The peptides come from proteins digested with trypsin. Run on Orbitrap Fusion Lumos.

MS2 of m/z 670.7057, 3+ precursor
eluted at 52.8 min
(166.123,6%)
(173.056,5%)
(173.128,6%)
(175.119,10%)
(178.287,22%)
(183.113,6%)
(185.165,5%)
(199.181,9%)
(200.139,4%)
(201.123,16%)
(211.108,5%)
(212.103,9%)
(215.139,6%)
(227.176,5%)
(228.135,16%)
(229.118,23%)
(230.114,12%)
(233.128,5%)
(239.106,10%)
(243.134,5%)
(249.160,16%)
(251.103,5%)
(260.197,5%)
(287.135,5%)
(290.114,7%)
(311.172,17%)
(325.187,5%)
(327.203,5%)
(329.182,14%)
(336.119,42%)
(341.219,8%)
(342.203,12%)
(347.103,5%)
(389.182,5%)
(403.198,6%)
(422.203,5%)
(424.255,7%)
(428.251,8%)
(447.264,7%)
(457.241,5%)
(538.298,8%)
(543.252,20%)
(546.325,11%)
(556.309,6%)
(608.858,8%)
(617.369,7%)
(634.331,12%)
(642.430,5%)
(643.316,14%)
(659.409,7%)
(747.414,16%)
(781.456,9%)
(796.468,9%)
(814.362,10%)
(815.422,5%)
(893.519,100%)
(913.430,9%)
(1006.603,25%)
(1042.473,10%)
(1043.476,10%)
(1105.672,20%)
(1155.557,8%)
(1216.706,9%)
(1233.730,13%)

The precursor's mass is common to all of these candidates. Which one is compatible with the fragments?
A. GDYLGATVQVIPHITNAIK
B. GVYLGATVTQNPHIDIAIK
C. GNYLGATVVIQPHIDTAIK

Choice A (GDYLGATVQVIPHITNAIK). Ion types: b and y; matched: 14 for A, 2 for B and 2 for C.

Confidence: high, 99%
Fragment matches: 893.52 = y8, 336.12 = b3, 1006.60 = y9, 1105.67 = y10, 311.17 = int TVQ-H2O, 228.14 = int VQ, 201.12 = int TV, 329.18 = int TVQ, 1233.73 = y11, 230.11 = int GAT, 634.33 = int PHITNA, 546.33 = y5, 796.47 = y7, 212.10 = int GAT-H2O, 781.46 = y15²⁺, 1216.71 = y11-NH3, 341.22 = int QVI, 608.86 = y11-NH3²⁺, 428.25 = y4-NH3, 659.41 = y6, 447.26 = y8²⁺, 617.37 = y11²⁺, 215.14 = int IT, 183.11 = int TV-H2O, 173.13 = int TV-CO, 166.12 = y3²⁺, 327.20 = int VQV, 173.06 = b2, 287.14 = int TNA, 260.20 = y2, 200.14 = int VQ-CO